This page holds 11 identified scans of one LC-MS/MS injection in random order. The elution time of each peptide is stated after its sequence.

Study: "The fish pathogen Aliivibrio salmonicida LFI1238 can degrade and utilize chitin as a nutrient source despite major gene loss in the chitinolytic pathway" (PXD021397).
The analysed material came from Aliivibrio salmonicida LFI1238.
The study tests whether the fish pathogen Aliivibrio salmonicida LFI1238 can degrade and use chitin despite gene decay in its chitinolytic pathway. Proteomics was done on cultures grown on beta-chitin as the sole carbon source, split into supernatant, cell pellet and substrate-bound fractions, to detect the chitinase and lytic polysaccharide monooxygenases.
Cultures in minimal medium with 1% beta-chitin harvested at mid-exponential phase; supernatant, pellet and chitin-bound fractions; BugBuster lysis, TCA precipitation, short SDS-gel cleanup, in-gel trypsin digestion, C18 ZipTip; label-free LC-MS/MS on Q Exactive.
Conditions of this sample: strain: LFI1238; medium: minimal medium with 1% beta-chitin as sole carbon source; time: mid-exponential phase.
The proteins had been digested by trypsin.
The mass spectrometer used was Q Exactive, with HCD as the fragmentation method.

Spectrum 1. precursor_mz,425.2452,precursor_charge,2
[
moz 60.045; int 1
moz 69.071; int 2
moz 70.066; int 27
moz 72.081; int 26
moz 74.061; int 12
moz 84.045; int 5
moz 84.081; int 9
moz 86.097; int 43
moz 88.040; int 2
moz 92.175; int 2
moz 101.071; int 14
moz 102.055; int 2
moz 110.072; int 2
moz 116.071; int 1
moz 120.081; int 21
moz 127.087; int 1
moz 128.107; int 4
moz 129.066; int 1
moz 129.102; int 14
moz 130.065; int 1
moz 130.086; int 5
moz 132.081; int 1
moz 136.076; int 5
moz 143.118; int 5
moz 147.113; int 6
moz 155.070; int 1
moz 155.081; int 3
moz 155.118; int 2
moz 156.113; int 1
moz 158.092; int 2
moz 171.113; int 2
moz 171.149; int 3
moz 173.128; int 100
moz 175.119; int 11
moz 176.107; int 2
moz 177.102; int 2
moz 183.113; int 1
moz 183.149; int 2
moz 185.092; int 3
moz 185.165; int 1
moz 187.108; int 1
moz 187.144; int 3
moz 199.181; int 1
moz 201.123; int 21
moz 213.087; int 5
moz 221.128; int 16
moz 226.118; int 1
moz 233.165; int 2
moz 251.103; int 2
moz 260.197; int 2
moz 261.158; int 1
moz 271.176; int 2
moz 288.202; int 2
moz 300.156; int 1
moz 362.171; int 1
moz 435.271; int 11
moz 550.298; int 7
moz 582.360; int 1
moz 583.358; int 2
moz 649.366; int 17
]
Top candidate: TVVDFLR - high, 99%
Ions assigned: 72.081 (immonium V) | 74.061 (a1) | 86.097 (immonium L/I) | 88.040 (immonium D) | 120.081 (immonium F) | 158.092 (y1-NH3) | 173.128 (a2) | 175.119 (y1) | 183.113 (b2-H2O) | 201.123 (b2) | 233.165 (int FL-CO) | 261.158 (int FL) | 271.176 (y2-NH3) | 288.202 (y2) | 362.171 (int VDF) | 435.271 (y3) | 550.298 (y4) | 649.366 (y5)
Retention time: 33.2 min

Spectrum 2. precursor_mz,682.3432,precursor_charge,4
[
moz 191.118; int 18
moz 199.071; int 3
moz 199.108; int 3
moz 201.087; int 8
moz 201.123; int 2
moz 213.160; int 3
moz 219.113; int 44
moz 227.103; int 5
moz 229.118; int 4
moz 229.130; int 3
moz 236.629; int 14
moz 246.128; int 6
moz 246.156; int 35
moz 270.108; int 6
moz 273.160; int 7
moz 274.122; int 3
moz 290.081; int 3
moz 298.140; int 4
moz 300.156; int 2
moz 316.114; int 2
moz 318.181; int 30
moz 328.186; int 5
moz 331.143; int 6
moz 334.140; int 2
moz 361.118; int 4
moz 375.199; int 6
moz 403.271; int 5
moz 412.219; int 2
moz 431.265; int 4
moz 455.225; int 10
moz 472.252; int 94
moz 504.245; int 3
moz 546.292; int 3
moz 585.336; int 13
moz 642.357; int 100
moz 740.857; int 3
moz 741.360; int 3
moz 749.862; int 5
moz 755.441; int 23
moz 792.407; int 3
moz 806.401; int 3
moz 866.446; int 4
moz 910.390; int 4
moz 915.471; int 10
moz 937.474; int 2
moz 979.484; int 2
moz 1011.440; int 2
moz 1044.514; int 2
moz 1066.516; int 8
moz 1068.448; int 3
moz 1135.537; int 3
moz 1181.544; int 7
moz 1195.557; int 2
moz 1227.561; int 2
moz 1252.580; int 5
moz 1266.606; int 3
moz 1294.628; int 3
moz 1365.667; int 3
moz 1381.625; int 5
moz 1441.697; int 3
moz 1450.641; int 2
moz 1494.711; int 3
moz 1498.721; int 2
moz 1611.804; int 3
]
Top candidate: FAVIDAESGAEHLTGLAEC[Carbamidomethyl]LGLPEAR - high, 99%
Ions assigned: 191.118 (a2) | 199.108 (int PE-CO) | 201.087 (int AE) | 201.123 (int ID-CO) | 213.160 (int VI) | 219.113 (b2) | 227.103 (int PE) | 229.118 (int ID) | 229.130 (y2-NH3) | 236.629 (y4++) | 246.128 (int C[Carbamidomethyl]L-CO) | 246.156 (y2) | 274.122 (int C[Carbamidomethyl]L) | 290.081 (int EC[Carbamidomethyl]) | 298.140 (int PEA) | 300.156 (int IDA) | 316.114 (int DAE) | 318.181 (b3) | 328.186 (int VID) | 331.143 (int C[Carbamidomethyl]LG) | 361.118 (int AEC[Carbamidomethyl]) | 375.199 (y3) | 403.271 (a4) | 431.265 (b4) | 455.225 (y4-NH3) | 472.252 (y4) | 546.292 (b5) | 585.336 (y5) | 642.357 (y6) | 740.857 (b15-H2O++) | 741.360 (b15-H2O++ isotope) | 749.862 (b15++) | 755.441 (y7) | 806.401 (b16++) | 915.471 (y8) | 1044.514 (y9) | 1227.561 (b12) | 1441.697 (b14) | 1498.721 (b15) | 1611.804 (b16)
Retention time: 54.9 min

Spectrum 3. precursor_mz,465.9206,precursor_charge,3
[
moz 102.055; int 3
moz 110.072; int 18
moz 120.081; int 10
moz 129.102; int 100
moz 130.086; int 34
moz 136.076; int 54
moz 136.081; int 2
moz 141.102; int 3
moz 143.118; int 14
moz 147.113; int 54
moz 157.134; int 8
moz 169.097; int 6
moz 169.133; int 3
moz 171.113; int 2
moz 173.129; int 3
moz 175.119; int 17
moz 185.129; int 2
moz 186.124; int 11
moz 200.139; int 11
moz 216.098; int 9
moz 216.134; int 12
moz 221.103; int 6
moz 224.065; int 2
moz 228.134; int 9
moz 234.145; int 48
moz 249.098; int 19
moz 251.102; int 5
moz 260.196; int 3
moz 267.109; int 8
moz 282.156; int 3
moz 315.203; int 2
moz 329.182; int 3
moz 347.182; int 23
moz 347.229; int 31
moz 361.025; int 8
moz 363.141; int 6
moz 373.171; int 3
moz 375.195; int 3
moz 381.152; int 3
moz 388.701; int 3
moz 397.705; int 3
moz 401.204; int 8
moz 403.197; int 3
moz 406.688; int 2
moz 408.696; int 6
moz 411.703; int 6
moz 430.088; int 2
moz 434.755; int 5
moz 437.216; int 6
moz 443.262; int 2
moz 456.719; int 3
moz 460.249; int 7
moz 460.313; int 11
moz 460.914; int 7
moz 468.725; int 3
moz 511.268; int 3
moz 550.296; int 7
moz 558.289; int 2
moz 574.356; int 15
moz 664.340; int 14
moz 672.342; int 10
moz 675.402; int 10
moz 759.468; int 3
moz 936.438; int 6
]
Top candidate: GKKEDYTNILSK - high, 99%
Ions assigned: 102.055 (immonium E) | 129.102 (y1-H2O) | 130.086 (y1-NH3) | 136.076 (immonium Y) | 147.113 (y1) | 169.097 (b2-NH3) | 186.124 (b2) | 200.139 (int NI-CO) | 216.098 (int TN) | 216.134 (y2-H2O) | 228.134 (int NI) | 234.145 (y2) | 329.182 (int TNI) | 347.229 (y3) | 373.171 (int KED) | 411.703 (b7++) | 443.262 (b4) | 460.249 (p-NH3+++) | 460.313 (y4) | 468.725 (b8++) | 558.289 (b5) | 574.356 (y5) | 675.402 (y6) | 936.438 (b8)
Retention time: 15.8 min

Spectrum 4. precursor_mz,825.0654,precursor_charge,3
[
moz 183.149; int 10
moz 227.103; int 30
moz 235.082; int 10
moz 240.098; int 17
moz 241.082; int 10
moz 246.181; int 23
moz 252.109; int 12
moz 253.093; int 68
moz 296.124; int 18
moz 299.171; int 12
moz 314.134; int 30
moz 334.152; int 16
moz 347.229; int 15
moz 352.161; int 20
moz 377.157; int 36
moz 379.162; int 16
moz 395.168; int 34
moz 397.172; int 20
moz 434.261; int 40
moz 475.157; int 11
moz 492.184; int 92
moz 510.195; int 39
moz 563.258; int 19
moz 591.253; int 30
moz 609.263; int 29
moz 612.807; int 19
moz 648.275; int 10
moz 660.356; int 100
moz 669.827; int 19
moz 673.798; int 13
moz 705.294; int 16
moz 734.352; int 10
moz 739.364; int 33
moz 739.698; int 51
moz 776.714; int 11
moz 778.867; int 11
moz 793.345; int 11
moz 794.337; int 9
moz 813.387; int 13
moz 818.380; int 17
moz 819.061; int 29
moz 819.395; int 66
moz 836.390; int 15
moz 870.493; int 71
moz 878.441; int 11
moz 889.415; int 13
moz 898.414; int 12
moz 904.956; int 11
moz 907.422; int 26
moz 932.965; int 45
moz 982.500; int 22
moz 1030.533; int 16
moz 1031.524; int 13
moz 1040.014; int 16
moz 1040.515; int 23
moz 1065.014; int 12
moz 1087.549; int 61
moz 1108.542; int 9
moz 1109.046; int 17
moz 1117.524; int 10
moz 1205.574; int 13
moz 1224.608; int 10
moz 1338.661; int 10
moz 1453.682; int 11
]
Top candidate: EQHDVGGIAIDNHGC[Carbamidomethyl]PLPESTVK - high, 99%
Ions assigned: 227.103 (int PE) | 240.098 (b2-H2O) | 241.082 (b2-NH3) | 246.181 (y2) | 252.109 (int NH) | 253.093 (int HD) | 296.124 (int PES-H2O) | 299.171 (int GGIA) | 314.134 (int PES) | 347.229 (y3) | 352.161 (int HDV) | 377.157 (b3-H2O) | 395.168 (b3) | 434.261 (y4) | 492.184 (b4-H2O) | 510.195 (b4) | 591.253 (b5-H2O) | 609.263 (b5) | 612.807 (y11++) | 648.275 (b6-H2O) | 660.356 (y6) | 669.827 (y12++) | 705.294 (b7-H2O) | 739.364 (y21+++) | 739.698 (y21+++ isotope) | 793.345 (b15-H2O++) | 818.380 (b8-H2O) | 819.061 (p-H2O+++) | 819.395 (y15++) | 836.390 (b8) | 870.493 (y8) | 889.415 (b9-H2O) | 898.414 (b17-H2O++) | 907.422 (b9) | 932.965 (y18++) | 982.500 (y19++) | 1030.533 (y9) | 1040.014 (y20++) | 1040.515 (y20++ isotope) | 1087.549 (y10) | 1108.542 (y21++) | 1109.046 (y21++ isotope) | 1117.524 (b11-H2O) | 1224.608 (y11) | 1453.682 (y13)
Retention time: 24.1 min

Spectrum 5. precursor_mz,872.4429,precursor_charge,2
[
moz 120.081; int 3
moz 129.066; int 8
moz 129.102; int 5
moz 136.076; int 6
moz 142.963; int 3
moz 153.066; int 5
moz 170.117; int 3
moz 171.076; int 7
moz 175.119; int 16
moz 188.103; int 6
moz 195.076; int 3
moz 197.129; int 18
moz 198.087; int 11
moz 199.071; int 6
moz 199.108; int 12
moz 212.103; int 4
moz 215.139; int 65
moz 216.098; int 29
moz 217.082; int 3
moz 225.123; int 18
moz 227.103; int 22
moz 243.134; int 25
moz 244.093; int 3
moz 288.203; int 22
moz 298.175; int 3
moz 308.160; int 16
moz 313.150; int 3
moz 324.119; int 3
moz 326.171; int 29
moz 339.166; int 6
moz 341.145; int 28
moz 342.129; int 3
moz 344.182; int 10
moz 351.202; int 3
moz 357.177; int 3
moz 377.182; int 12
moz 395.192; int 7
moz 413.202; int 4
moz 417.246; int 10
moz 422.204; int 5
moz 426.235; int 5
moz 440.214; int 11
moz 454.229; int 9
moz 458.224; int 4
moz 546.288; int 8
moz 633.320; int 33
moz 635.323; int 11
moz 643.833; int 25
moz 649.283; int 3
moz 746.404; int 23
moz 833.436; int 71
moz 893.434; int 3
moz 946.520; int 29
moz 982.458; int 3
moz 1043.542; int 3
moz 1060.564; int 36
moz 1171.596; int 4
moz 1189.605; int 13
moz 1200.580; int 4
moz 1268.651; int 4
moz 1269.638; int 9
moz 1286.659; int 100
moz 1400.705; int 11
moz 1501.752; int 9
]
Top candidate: EITNPENLSLSEELR - high, 99%
Ions assigned: 175.119 (y1) | 188.103 (int TN-CO) | 198.087 (int TN-H2O) | 199.071 (int SE-H2O) | 199.108 (int PE-CO) | 212.103 (int NP) | 215.139 (a2) | 216.098 (int TN) | 217.082 (int SE) | 225.123 (b2-H2O) | 227.103 (int PE) | 243.134 (b2) | 244.093 (int EN) | 288.203 (y2) | 313.150 (int TNP) | 326.171 (b3-H2O) | 339.166 (int ENL-H2O) | 341.145 (int NPE) | 344.182 (b3) | 357.177 (int ENL) | 417.246 (y3) | 426.235 (int ITNP) | 440.214 (b4-H2O) | 454.229 (int PENL) | 458.224 (b4) | 546.288 (y4) | 633.320 (y5) | 635.323 (y11-NH3++) | 643.833 (y11++) | 746.404 (y6) | 833.436 (y7) | 893.434 (b8-H2O) | 946.520 (y8) | 1043.542 (y9-NH3) | 1060.564 (y9) | 1171.596 (y10-H2O) | 1189.605 (y10) | 1268.651 (y11-H2O) | 1269.638 (y11-NH3) | 1286.659 (y11) | 1400.705 (y12) | 1501.752 (y13)
Retention time: 37.0 min

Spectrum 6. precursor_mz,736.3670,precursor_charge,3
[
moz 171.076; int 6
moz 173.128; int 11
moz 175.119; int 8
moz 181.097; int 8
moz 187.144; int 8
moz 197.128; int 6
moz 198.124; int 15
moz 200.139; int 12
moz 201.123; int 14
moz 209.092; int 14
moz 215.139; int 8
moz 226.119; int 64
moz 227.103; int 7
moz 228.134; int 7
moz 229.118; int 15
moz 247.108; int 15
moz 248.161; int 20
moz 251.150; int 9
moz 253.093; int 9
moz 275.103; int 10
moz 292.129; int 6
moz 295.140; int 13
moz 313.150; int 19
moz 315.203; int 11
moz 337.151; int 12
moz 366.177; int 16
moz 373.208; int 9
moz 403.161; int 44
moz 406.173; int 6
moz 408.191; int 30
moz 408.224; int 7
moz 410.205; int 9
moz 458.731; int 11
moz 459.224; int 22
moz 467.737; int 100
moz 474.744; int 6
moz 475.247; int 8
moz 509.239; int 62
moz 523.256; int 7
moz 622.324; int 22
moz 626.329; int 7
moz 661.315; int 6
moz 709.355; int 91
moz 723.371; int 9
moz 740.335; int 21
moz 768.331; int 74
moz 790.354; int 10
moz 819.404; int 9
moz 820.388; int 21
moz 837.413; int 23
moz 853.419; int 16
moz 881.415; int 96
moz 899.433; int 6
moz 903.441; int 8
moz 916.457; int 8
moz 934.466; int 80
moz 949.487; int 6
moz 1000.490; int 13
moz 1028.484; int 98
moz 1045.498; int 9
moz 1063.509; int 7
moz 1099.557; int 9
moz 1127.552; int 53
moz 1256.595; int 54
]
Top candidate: QYQLDHLFVEPQSITC[Carbamidomethyl]TK - high, 99%
Ions assigned: 173.128 (int SI-CO) | 187.144 (int IT-CO) | 197.128 (int IT-H2O) | 198.124 (int PQ-CO) | 201.123 (int SI) | 209.092 (int EP-H2O) | 215.139 (int IT) | 226.119 (int PQ) | 227.103 (int EP) | 229.118 (int LD) | 248.161 (y2) | 251.150 (int HL) | 253.093 (int DH) | 275.103 (b2-NH3) | 292.129 (b2) | 295.140 (int PQS-H2O) | 313.150 (int PQS) | 366.177 (int LDH) | 403.161 (b3-NH3) | 408.191 (y3) | 410.205 (y7-H2O++) | 458.731 (y8-H2O++) | 459.224 (y8-NH3++) | 467.737 (y8++) | 509.239 (y4) | 523.256 (b8++) | 622.324 (y5) | 709.355 (y6) | 768.331 (b6-NH3) | 819.404 (y7-H2O) | 820.388 (y7-NH3) | 837.413 (y7) | 881.415 (b7-NH3) | 916.457 (y8-H2O) | 934.466 (y8) | 1028.484 (b8-NH3) | 1063.509 (y9) | 1127.552 (b9-NH3) | 1256.595 (b10-NH3)
Retention time: 50.5 min

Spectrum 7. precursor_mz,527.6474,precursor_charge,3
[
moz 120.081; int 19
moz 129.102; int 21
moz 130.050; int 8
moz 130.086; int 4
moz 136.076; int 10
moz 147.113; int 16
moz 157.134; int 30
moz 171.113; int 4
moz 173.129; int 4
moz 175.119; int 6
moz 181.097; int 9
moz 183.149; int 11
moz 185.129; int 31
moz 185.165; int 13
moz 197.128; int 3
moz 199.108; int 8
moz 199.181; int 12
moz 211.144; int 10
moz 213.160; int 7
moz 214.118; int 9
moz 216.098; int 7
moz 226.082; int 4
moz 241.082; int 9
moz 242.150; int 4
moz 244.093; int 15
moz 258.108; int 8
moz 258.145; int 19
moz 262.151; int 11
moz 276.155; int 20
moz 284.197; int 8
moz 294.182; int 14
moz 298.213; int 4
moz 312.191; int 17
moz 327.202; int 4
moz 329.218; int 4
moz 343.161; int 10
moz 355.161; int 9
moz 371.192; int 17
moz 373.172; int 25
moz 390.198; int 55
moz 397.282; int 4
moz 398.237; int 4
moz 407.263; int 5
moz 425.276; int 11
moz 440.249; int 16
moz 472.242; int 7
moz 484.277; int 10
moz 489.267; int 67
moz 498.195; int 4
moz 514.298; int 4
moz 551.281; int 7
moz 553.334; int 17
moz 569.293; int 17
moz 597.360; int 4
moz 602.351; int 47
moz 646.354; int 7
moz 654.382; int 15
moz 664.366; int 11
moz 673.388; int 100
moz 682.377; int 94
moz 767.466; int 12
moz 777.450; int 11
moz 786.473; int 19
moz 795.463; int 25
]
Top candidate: LPTIQELIALVNEK - high, 99%
Ions assigned: 129.102 (y1-H2O) | 130.086 (y1-NH3) | 147.113 (y1) | 157.134 (int IA-CO) | 171.113 (int PT-CO) | 181.097 (int PT-H2O) | 183.149 (a2) | 185.129 (int IA) | 185.165 (int LV-CO) | 199.108 (int PT) | 211.144 (b2) | 213.160 (int LV) | 214.118 (int VN) | 216.098 (int NE-CO) | 226.082 (int NE-H2O) | 242.150 (int IQ) | 244.093 (int NE) | 258.108 (int QE) | 258.145 (y2-H2O) | 276.155 (y2) | 284.197 (a3) | 294.182 (b3-H2O) | 298.213 (int LIA) | 312.191 (b3) | 327.202 (int LVN) | 343.161 (int VNE) | 371.192 (int IQE) | 373.172 (y3-NH3) | 390.198 (y3) | 397.282 (a4) | 398.237 (int ALVN) | 407.263 (b4-H2O) | 425.276 (b4) | 440.249 (int PTIQ) | 472.242 (y4-NH3) | 484.277 (int IQEL) | 489.267 (y4) | 553.334 (b5) | 569.293 (int PTIQE) | 602.351 (y5) | 654.382 (a6) | 664.366 (b6-H2O) | 673.388 (y6) | 682.377 (b6) | 767.466 (a7) | 777.450 (b7-H2O) | 786.473 (y7) | 795.463 (b7)
Retention time: 66.4 min

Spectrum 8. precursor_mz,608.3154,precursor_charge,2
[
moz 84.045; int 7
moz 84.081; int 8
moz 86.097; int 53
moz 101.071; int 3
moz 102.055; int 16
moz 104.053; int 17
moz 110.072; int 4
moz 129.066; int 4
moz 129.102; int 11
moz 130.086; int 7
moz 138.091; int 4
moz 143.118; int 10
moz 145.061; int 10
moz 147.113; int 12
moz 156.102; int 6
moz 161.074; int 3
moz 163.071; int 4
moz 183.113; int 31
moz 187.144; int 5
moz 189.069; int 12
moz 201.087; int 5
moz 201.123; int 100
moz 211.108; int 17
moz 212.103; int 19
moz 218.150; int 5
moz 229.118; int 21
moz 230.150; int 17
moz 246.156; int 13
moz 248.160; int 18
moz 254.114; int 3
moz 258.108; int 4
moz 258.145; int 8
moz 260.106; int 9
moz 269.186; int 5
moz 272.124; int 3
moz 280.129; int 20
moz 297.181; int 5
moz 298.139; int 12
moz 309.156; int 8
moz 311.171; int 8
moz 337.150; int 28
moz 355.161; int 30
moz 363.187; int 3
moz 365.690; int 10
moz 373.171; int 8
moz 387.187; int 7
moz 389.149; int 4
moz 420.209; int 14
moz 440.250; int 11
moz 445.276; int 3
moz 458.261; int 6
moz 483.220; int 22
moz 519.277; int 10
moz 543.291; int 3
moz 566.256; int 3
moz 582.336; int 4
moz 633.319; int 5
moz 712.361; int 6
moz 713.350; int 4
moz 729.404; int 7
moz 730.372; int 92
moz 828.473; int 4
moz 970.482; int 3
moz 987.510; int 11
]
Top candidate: EVSGIPNVGDTK - high, 99%
Ions assigned: 84.045 (immonium E-H2O) | 84.081 (immonium K-NH3) | 86.097 (immonium L/I) | 102.055 (a1) | 129.102 (y1-H2O) | 130.086 (y1-NH3) | 145.061 (int SG) | 147.113 (y1) | 201.123 (a2) | 211.108 (b2-H2O) | 212.103 (int PN) | 229.118 (b2) | 230.150 (y2-H2O) | 248.160 (y2) | 258.145 (int SGI) | 272.124 (int VGD) | 298.139 (b3-H2O) | 311.171 (int PNV) | 355.161 (b4-H2O) | 363.187 (y3) | 365.690 (y7++) | 373.171 (b4) | 420.209 (y4) | 483.220 (int PNVGD) | 519.277 (y5) | 633.319 (y6) | 712.361 (y7-H2O) | 713.350 (y7-NH3) | 730.372 (y7) | 970.482 (y10-NH3) | 987.510 (y10)
Apparently also in the isolation window: MGAEVFHNLAK, 2+, precursor 608.81. Ions: 189.069 (b2) | 218.150 (y2) | 260.106 (b3) | 389.149 (b4) | 445.276 (y4) | 582.336 (y5) | 729.404 (y6) | 828.473 (y7)
Retention time: 21.5 min

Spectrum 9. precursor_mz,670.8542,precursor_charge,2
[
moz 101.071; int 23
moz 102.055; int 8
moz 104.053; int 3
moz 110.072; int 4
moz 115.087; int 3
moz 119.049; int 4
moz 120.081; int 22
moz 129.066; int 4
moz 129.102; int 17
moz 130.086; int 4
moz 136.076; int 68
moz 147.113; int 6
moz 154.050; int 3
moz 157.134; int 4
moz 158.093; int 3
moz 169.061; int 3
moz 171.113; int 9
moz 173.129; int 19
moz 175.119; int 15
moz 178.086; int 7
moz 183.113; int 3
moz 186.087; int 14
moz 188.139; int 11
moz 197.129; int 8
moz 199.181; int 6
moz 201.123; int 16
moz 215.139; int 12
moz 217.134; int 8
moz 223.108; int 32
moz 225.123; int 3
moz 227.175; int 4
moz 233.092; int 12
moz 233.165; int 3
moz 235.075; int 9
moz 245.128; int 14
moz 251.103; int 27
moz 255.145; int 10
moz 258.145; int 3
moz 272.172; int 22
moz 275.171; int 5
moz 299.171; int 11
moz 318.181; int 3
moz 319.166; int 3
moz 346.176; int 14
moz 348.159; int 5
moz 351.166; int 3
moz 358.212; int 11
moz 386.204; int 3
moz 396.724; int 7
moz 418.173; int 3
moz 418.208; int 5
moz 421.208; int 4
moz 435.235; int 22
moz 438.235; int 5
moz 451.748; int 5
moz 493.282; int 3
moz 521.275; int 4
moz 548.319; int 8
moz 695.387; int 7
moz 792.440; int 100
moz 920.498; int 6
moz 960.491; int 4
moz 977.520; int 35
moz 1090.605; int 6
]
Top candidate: YSIGQPFIYPR - high, 99%
Ions assigned: 101.071 (immonium Q) | 120.081 (immonium F) | 136.076 (immonium Y) | 158.093 (y1-NH3) | 171.113 (int IG) | 173.129 (int SI-CO) | 175.119 (y1) | 183.113 (int SI-H2O) | 186.087 (int GQ) | 201.123 (int SI) | 217.134 (int PF-CO) | 223.108 (a2) | 233.092 (b2-H2O) | 245.128 (int PF) | 251.103 (b2) | 255.145 (y2-NH3) | 258.145 (int SIG) | 272.172 (y2) | 299.171 (int IGQ) | 346.176 (b3-H2O) | 358.212 (int PFI) | 386.204 (int SIGQ) | 396.724 (y6++) | 418.208 (y3-NH3) | 421.208 (b4) | 435.235 (y3) | 521.275 (int PFIY) | 548.319 (y4) | 695.387 (y5) | 792.440 (y6) | 920.498 (y7) | 960.491 (y8-NH3) | 977.520 (y8) | 1090.605 (y9)
Retention time: 38.8 min

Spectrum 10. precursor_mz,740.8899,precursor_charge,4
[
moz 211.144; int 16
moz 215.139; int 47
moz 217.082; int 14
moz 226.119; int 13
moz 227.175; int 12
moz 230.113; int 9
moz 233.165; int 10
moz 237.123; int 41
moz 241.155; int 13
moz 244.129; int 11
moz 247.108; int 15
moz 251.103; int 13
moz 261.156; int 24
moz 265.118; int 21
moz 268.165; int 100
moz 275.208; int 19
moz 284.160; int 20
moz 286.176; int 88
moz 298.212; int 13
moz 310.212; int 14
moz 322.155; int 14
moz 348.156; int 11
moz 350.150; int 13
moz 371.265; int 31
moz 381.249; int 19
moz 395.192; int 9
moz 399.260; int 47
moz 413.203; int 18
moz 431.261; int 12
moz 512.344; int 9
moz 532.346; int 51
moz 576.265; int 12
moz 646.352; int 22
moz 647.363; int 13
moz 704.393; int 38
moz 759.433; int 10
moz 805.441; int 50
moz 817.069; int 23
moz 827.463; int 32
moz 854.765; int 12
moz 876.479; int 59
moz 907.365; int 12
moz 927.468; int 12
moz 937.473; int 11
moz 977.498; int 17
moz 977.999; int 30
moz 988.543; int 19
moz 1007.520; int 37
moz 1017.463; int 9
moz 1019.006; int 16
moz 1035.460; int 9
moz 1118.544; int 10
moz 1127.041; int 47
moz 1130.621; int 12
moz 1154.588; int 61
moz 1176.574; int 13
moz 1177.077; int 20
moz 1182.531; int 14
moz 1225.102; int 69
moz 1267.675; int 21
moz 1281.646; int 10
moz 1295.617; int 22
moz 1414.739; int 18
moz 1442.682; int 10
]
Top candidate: ITAILPVSEYSEDKFIFMATGDGTVKK - high, 99%
Ions assigned: 211.144 (int LP) | 215.139 (b2) | 217.082 (int SE) | 227.175 (int IL) | 230.113 (int ATG) | 244.129 (int DK) | 251.103 (int YS) | 268.165 (b3-H2O) | 275.208 (y2) | 284.160 (int PVS) | 286.176 (b3) | 298.212 (int AIL) | 310.212 (int LPV) | 350.150 (int FMA) | 371.265 (a4) | 381.249 (b4-H2O) | 399.260 (b4) | 413.203 (int PVSE) | 512.344 (b5) | 532.346 (y5) | 576.265 (int PVSEY) | 704.393 (y7) | 805.441 (y8) | 817.069 (y22+++) | 854.765 (y23+++) | 876.479 (y9) | 937.473 (y17++) | 1007.520 (y10) | 1019.006 (y18++) | 1127.041 (y20++) | 1154.588 (y11) | 1176.574 (y21++) | 1177.077 (y21++ isotope) | 1225.102 (y22++) | 1267.675 (y12) | 1281.646 (y23++) | 1414.739 (y13)
Apparently also in the isolation window: YTTAEDIDHAITQISQAVNK, 3+, precursor 740.04. Ions: 261.156 (y2) | 265.118 (b2) | 431.261 (y4) | 646.352 (y6) | 759.433 (y7) | 988.543 (y9)
Retention time: 46.7 min

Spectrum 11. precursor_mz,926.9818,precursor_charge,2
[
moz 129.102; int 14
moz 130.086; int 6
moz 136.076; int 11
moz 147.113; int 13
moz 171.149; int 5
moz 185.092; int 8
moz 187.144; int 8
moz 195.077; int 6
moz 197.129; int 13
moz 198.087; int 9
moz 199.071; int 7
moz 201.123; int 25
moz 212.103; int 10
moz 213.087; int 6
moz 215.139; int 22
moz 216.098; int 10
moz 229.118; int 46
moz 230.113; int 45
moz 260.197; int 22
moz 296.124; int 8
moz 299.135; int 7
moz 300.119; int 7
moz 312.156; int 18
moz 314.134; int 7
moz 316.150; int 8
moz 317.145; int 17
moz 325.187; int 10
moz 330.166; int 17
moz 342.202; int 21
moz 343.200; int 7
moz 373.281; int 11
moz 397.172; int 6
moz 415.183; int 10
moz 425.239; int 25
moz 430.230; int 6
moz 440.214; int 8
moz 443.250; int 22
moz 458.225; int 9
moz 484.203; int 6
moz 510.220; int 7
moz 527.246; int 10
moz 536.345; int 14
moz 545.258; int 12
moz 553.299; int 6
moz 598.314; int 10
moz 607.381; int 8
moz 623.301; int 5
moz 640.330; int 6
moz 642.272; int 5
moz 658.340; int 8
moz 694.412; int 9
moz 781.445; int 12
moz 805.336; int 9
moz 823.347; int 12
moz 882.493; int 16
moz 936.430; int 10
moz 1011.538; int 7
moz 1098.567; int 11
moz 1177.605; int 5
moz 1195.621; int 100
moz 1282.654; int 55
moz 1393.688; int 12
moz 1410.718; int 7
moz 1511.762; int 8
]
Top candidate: LDITQSPSETSSAYILK - high, 99%
Ions assigned: 129.102 (y1-H2O) | 130.086 (y1-NH3) | 136.076 (immonium Y) | 147.113 (y1) | 185.092 (int SP) | 187.144 (int IT-CO) | 197.129 (int IT-H2O) | 198.087 (int QS-H2O) | 201.123 (a2) | 212.103 (int TQ-H2O) | 215.139 (int IT) | 216.098 (int QS) | 229.118 (b2) | 230.113 (int TQ) | 260.197 (y2) | 296.124 (int PSE-H2O) | 299.135 (int TQS-H2O) | 312.156 (int DIT-H2O) | 314.134 (int PSE) | 317.145 (int TQS) | 325.187 (int ITQ-H2O) | 330.166 (int DIT) | 342.202 (b3) | 343.200 (int ITQ) | 373.281 (y3) | 415.183 (int PSET) | 425.239 (b4-H2O) | 430.230 (int ITQS) | 443.250 (b4) | 458.225 (int DITQ) | 536.345 (y4) | 553.299 (b5-H2O) | 598.314 (y11++) | 607.381 (y5) | 640.330 (b6-H2O) | 658.340 (b6) | 694.412 (y6) | 781.445 (y7) | 882.493 (y8) | 1011.538 (y9) | 1098.567 (y10) | 1177.605 (y11-H2O) | 1195.621 (y11) | 1282.654 (y12) | 1393.688 (y13-NH3) | 1410.718 (y13) | 1511.762 (y14)
Retention time: 36.7 min